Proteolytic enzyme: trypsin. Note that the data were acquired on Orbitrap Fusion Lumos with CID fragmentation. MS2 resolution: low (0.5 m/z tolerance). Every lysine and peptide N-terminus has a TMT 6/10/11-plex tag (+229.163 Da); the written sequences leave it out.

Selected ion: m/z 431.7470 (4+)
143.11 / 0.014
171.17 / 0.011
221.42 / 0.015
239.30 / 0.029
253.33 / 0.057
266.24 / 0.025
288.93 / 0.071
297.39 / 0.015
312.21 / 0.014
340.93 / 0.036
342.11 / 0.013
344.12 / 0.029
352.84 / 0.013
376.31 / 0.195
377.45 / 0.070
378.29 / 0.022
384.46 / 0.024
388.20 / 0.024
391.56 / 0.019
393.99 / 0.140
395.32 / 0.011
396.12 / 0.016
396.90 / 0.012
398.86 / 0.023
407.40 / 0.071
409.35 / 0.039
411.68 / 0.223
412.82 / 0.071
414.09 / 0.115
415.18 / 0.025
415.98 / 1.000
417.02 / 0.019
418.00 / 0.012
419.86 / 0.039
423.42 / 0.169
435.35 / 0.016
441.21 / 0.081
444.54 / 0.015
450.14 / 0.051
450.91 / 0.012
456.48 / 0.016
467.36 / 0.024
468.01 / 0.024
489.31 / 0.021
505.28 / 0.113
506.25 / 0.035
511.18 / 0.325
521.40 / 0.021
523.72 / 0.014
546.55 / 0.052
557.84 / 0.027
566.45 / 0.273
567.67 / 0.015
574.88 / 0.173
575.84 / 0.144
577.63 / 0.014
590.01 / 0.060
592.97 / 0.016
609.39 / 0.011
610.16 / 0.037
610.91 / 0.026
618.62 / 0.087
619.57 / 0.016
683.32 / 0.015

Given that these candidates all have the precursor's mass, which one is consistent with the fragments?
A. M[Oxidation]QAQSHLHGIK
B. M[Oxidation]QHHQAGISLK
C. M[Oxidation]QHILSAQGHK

The answer is A. Matches among the b and y ions: 23 for A, 12 for B and 8 for C.

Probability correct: 0.99
Peaks accounted for: 376.31 -> y1 | 377.45 -> y1 isotope | 393.99 -> b8 3+ | 398.86 -> y5 2+ | 467.36 -> y6 2+ | 489.31 -> y2 | 505.28 -> b2 | 506.25 -> b2 isotope | 511.18 -> y7 2+ | 521.40 -> b7 2+ | 546.55 -> y3 | 574.88 -> y8 2+ | 590.01 -> b8 2+ | 618.62 -> b9 2+